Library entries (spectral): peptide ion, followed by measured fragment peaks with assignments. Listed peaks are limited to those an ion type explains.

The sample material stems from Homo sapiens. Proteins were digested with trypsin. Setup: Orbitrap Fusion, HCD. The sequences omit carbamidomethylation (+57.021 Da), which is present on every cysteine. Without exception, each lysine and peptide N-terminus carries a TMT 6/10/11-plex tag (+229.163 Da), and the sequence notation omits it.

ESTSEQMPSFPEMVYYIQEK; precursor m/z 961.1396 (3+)
[
104.0526(7) [imm(M)]
120.0807(12) [imm(F)]
136.0755(8) [imm(Y)]
167.0812(10) [int. PS-H2O]
185.0917(5) [int. PS]
199.1080(5) [int. PE-CO]
227.1026(22) [int. PE]
230.1700(10) [cleaved tag]
358.1427(24) [int. PEM]
376.2751(27) [y1]
429.2166(5) [int. PSFP]
457.2108(9) [int. PEMV]
505.3179(28) [y2]
547.2924(4) [b3]
558.2539(9) [int. PSFPE]
615.3691(5) [y3-H2O]
616.3534(8) [y3-NH3]
620.2723(5) [int. PEMVY]
633.3768(45) [y3]
634.3253(8) [b4]
689.2988(8) [int. PSFPEM]
746.4615(39) [y4]
763.3685(17) [b5]
863.4349(5) [a6]
891.4265(79) [b6]
909.5244(43) [y5]
994.4733(10) [a7]
1022.4662(100) [b7]
1072.5873(47) [y6]
1171.6514(17) [y7]
1188.5347(9) [b9-H2O]
1206.5515(13) [b9]
1302.7041(7) [y8]
1325.6198(10) [a10]
1335.6118(10) [b10-H2O]
1353.6206(31) [b10]
1431.7467(4) [y9]
1528.7870(26) [y10]
]
Reliability: 99%

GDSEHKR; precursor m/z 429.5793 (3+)
[
110.0712(73) [imm(H)]
112.0866(9) [imm(R-NH3)]
158.0924(9) [y1-NH3]
175.1189(100) [y1]
230.1700(74) [cleaved tag]
266.6926(8) [y2²⁺]
287.1916(9) [b1]
326.7080(9) [y3-NH3²⁺]
335.2215(43) [y3²⁺]
378.1803(11) [b5²⁺]
402.2184(87) [b2]
423.5728(7) [precursor-H2O³⁺]
423.9037(27) [precursor-NH3³⁺]
434.7466(7) [y5-NH3²⁺]
443.2618(55) [y5²⁺]
489.2502(13) [b3]
515.3509(16) [y2-NH3]
590.2988(21) [a4]
618.2941(47) [b4]
755.3514(8) [b5]
]
Reliability: 99%